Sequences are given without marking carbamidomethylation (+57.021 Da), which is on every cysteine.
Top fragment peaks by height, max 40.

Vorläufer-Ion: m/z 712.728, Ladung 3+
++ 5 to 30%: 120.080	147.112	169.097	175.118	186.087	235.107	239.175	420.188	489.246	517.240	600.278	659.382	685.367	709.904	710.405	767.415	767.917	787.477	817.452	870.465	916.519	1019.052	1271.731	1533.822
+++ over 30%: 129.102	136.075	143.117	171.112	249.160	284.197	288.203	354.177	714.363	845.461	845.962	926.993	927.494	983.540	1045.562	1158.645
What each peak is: 120.080 (imm. F), 136.075 (imm. Y), 143.117 (a2), 171.112 (b2), 175.118 (y1), 284.197 (b3), 288.203 (y2), 659.382 (y5), 709.904 (y11²⁺), 710.405 (y11²⁺+i), 767.415 (y12²⁺), 767.917 (y12²⁺+i), 787.477 (y6), 845.461 (y14²⁺), 845.962 (y14²⁺+i), 916.519 (y7), 926.993 (y15²⁺), 927.494 (y15²⁺+i), 983.540 (y16²⁺), 1019.052 (y17²⁺), 1045.562 (y8), 1158.645 (y9), 1271.731 (y10), 1533.822 (y12)
Proposed peptide: VALYGVDFLIEEKQKDLR [very strong]
Calculated mass: 2135.1627 Da; Intensity explained: 73%; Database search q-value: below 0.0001; Measured neutral mass: 2135.162 Da

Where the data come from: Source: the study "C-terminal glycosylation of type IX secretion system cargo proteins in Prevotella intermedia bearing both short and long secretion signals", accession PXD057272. Material from Prevotella intermedia ATCC 25611 = DSM 20706 was analysed. Conditions of this sample: strain: ATCC 25611; medium: brain-heart infusion and tryptic soy broth with hemin, vitamin K and cysteine; time: 24 h growth. The digesting enzyme was trypsin. Mass spectrometer: Orbitrap Fusion Lumos.